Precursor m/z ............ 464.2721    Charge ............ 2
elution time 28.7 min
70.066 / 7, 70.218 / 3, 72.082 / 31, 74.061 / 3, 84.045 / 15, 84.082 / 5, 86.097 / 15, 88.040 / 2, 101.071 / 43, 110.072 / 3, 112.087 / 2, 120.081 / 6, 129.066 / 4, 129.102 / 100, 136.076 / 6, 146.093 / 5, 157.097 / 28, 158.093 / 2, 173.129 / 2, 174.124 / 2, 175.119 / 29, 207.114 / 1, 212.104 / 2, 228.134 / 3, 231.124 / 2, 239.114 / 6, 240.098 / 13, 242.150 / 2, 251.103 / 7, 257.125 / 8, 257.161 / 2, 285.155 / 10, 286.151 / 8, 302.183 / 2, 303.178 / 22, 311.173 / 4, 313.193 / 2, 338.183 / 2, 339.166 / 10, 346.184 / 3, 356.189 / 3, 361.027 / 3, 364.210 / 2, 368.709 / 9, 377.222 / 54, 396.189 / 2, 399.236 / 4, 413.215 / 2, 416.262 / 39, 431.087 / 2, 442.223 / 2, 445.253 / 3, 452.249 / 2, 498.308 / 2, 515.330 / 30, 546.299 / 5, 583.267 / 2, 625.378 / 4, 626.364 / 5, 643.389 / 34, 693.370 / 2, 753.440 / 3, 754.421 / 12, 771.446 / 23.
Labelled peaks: [(175.119, "y1 +R"), (303.178, "y2 +Q"), (416.262, "y3 +L"), (515.330, "y4 +V"), (643.389, "y5 +Q"), (771.446, "y6 +Q"), (157.097, "b2 +GV"), (285.155, "b3 +Q"), (413.215, "b4 +Q"), (158.093, "y1-NH3"), (286.151, "y2-NH3"), (399.236, "y3-NH3"), (498.308, "y4-NH3"), (626.364, "y5-NH3"), (754.421, "y6-NH3"), (396.189, "b4-NH3"), (129.102, "a2"), (257.161, "a3"), (228.134, "int VQ"), (242.150, "int LQ"), (257.125, "int QQ"), (72.082, "V immonium"), (84.045, "Q-NH3 immonium"), (86.097, "L/I immonium"), (101.071, "Q immonium"), (112.087, "R-NH3 immonium")]
Best hit: GVQQVLQR, 0.99
Modifications: none | Backbone bonds with an ion: 6 of 7 | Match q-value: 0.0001 | Residues the ladder does not order: G1-V2
Probably mixed in: DYGKHVFTVGNR [z=3] - y3 346.184, y4 445.253, y5 546.299, y6 693.370

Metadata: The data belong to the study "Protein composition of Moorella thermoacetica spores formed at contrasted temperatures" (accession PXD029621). Sample species: Moorella thermoacetica ATCC 39073. Digestion protease: trypsin. The instrument was Exactive Plus, and the fragmentation method was HCD.